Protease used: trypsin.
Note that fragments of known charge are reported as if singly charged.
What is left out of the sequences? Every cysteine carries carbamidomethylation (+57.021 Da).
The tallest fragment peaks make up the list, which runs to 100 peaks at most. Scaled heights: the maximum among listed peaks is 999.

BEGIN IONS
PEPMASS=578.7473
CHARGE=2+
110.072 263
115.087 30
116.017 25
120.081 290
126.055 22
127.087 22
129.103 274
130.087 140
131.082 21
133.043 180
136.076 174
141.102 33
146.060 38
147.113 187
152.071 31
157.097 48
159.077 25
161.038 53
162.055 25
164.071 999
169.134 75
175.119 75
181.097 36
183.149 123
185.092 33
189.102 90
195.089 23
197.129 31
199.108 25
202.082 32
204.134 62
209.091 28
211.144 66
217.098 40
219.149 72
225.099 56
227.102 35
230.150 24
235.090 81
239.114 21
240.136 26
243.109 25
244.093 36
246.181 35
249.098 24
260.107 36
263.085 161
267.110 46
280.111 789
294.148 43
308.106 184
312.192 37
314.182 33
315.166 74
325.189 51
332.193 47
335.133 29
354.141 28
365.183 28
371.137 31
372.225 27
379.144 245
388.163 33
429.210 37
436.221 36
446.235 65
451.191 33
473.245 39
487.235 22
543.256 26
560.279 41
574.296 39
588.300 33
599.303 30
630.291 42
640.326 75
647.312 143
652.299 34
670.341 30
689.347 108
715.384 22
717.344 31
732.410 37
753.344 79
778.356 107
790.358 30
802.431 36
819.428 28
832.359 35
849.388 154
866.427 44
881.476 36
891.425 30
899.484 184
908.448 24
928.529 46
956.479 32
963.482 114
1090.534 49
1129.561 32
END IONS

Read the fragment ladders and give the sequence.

The precursor at m/z 578.7473 with charge 2+ has a neutral mass of 1155.480 Da.

From a start of water plus a proton (19.018), the y ions read from the C-terminal end:
y1 147.113: +128.095 = K
y2 204.134: +57.021 = G
y3 332.193: +128.059 = Q
y4 446.235: +114.042 = N
y5 560.279: +114.044 = N
y6 647.312: +87.033 = S
y7 778.356: +131.044 = M
y8 849.388: +71.032 = A
Last y ion to whole peptide (MH+): 307.10 = a gap that may be C(+57.02) + F (this step gives no order)

b series from the N-terminal end, starting value H+ (1.007):
b2 308.106: +307.099 = a gap that may be C(+57.02) + F (this step gives no order)
b3 379.144: +71.038 = A

What the steps support is [gap 307.099]AMSNNQGK; they leave the rest open.

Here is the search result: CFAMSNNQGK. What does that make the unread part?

- C(cam)F: calculated 307.099, observed 307.099
Its calculated mass is 1155.480 Da, and the precursor gives 1155.480.

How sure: secure, 99%
Fragment annotation: imm(F) at 120.08; y1-H2O at 129.10; y1-NH3 at 130.09; a1 at 133.04; y1 at 147.11; y2 at 204.13; a2 at 280.11; b2 at 308.11; y3-H2O at 314.18; y3-NH3 at 315.17; y3 at 332.19; b3 at 379.14; y4-NH3 at 429.21; y4 at 446.24; y5-NH3 at 543.26; y5 at 560.28; y6 at 647.31; y7 at 778.36; y8-NH3 at 832.36; y8 at 849.39